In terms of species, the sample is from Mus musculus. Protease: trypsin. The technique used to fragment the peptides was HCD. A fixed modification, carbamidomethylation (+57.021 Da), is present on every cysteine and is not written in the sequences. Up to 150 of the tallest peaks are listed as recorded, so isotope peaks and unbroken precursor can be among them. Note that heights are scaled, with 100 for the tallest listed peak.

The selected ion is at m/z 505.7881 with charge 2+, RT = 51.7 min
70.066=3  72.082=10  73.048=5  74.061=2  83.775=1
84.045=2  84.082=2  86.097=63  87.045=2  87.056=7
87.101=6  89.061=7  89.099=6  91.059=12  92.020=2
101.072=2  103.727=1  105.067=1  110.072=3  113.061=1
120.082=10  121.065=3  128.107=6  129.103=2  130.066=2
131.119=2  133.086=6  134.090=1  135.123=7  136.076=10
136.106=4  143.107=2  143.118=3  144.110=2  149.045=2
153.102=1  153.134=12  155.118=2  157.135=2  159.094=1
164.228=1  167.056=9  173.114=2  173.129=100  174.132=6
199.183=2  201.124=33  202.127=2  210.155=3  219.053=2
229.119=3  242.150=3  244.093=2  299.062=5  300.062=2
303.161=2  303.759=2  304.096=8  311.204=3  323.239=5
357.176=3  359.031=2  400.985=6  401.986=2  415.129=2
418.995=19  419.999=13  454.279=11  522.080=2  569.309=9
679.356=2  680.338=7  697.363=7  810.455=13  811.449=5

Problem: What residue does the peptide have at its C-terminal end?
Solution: K (lysine).

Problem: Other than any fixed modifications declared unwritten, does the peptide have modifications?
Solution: Yes. To be listed: a heavy SILAC label on K9.

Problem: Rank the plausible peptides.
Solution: SILQDMGIK[Label:13C(6)]
Confidence: near certain, 99%

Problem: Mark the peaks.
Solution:
- 84.045: Q-NH3 immonium
- 86.097: L/I immonium
- 87.101: L/I immonium isotope
- 101.072: Q immonium
- 135.123: y1-H2O
- 136.106: y1-NH3
- 153.134: y1
- 173.129: a2
- 174.132: a2 isotope
- 201.124: b2
- 202.127: b2 isotope
- 242.150: internal LQ
- 244.093: internal QD
- 304.096: internal DMG
- 323.239: y3
- 357.176: internal LQD
- 454.279: y4
- 569.309: y5
- 679.356: y6-H2O
- 680.338: y6-NH3
- 697.363: y6
- 810.455: y7